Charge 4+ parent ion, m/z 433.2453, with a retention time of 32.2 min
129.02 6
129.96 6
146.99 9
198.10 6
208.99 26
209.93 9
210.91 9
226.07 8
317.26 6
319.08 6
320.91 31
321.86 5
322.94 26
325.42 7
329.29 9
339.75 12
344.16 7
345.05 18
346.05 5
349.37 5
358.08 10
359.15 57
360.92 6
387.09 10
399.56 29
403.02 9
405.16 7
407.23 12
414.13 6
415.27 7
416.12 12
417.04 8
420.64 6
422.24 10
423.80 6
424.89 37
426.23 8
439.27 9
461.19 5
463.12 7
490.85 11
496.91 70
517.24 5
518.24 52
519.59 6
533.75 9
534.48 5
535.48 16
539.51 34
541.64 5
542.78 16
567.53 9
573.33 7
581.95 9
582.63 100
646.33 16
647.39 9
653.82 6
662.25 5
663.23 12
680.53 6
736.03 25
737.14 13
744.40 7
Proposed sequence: NKPVKELRDDQFLK [99%]
Molecular formula: C77H128N22O23 | Theoretical neutral mass: 1728.9523 Da | Precursor mass error: -0.1 ppm | Backbone bonds with an ion: 10 of 13 | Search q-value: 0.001 | Species: Homo sapiens | Measured neutral mass: 1728.952 Da | Residues the ladder does not order: P3-V4, R8-D10
Fragment ions: y1 at 146.99 | y3 at 407.23 | y4 at 535.48 | y7²⁺ at 461.19 | y8²⁺ at 518.24 | y9²⁺ at 582.63 | y10²⁺ at 646.33 | y12²⁺ at 744.40 | y12³⁺ at 496.91 | y13³⁺ at 539.51 | b4 at 439.27 | b5 at 567.53 | b12²⁺ at 736.03 | b2-NH3 at 226.07 | b4-NH3 at 422.24

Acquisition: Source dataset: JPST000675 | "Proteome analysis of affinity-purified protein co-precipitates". The sample was obtained from Homo sapiens. Enzyme used for proteolysis: trypsin. Fragments were measured at unit resolution, so match them within 0.5 m/z.